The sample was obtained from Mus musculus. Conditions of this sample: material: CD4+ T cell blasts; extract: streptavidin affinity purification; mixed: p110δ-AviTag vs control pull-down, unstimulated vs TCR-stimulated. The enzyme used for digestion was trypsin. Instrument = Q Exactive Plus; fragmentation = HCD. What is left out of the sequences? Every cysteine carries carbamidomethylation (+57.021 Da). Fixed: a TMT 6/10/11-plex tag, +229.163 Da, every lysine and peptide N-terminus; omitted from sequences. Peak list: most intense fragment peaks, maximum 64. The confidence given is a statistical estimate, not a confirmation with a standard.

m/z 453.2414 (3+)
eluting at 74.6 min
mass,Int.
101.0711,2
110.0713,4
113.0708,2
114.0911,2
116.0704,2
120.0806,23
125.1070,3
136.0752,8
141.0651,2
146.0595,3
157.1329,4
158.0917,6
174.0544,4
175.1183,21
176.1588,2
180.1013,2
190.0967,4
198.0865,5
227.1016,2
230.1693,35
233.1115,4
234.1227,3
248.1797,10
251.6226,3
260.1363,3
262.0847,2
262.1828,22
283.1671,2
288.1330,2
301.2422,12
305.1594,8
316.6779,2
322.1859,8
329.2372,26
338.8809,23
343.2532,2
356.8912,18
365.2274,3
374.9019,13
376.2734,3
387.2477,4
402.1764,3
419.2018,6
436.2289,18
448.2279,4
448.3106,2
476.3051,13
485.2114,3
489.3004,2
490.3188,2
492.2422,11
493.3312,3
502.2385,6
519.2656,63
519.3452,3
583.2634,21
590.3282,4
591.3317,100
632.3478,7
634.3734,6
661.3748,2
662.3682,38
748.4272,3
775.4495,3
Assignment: VFDAIM[Oxidation]NFR
How sure: 0.99
Modified residues: oxidation on M6
Elemental formula: C59[13C]4H97N14[15N]O16S
Precursor mass error: -2.9 ppm
Bonds covered: 8 of 8
Protein's organism: Mus musculus
Observed mass: 1356.702 Da
Order not fixed by the main ion series: none
Peak labels: y1 175.1183, y2 322.1859, y3 436.2289, y4 583.2634, b1 329.2372, b2 476.3051, b3 591.3317, b4 662.3682, b5 775.4495, y1-NH3 158.0917, y2-NH3 305.1594, y3-NH3 419.2018, y4-CH4SO 519.2656, y5-CH4SO 632.3478, a1 301.2422, a2 448.3106, a4 634.3734, internal M[Oxidation]N 262.0847, Imm-F 120.0806, intact tag 230.1693